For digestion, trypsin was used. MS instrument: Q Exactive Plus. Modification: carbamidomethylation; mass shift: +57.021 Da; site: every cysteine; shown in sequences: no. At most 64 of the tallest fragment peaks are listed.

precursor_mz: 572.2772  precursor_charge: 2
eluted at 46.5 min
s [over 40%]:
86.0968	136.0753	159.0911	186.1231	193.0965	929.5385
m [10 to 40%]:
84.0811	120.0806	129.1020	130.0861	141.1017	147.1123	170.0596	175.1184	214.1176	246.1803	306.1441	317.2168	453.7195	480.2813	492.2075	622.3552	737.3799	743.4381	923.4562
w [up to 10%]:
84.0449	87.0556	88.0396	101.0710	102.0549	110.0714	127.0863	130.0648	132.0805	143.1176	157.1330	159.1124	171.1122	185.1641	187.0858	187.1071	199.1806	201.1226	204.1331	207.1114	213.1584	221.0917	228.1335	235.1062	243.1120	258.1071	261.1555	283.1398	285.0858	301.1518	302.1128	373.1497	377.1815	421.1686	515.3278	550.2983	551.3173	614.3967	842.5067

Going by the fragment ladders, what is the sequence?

The precursor ion at m/z 572.2772 carries charge 2+, so its neutral mass is 1142.540 Da.

y series, C-terminal end first, starting from the mass of water plus a proton (19.018):
y1 147.1123: +128.0945 = K
y2 246.1803: +99.0680 = V
y3 317.2168: +71.0365 = A
y4 480.2813: +163.0645 = Y
y5 551.3173: +71.0360 = A
y6 622.3552: +71.0379 = A
y7 737.3799: +115.0247 = D
y8 923.4562: +186.0763 = W
Remaining mass between the last y ion and MH+: 220.09 = a gap (could be G + Y, in either order)

So far the sequence reads <gap 220.09>WDAAYAVK, with masses in place of the unread parts.

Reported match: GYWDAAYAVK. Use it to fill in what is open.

220.09: GY, 220.085 by calculation
Peptide mass: 1142.540 Da (calculated).

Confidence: almost certain
Interpreted peaks: 84.0811 K-NH3 immonium | 88.0396 D immonium | 129.1020 y(1)-H2O | 130.0861 y(1)-NH3 | 136.0753 Y immonium | 143.1176 int(AV-CO) | 147.1123 y(1) | 159.0911 W immonium | 171.1122 int(AV) | 193.0965 a(2) | 207.1114 int(AY-CO) | 221.0917 b(2) | 235.1062 int(AY) | 246.1803 y(2) | 258.1071 int(DAA) | 302.1128 int(WD) | 306.1441 int(AAY) | 317.2168 y(3) | 373.1497 int(WDA) | 377.1815 int(AAYA) | 421.1686 int(DAAY) | 453.7195 y(8)-NH3²⁺ | 480.2813 y(4) | 551.3173 y(5) | 622.3552 y(6) | 737.3799 y(7) | 923.4562 y(8)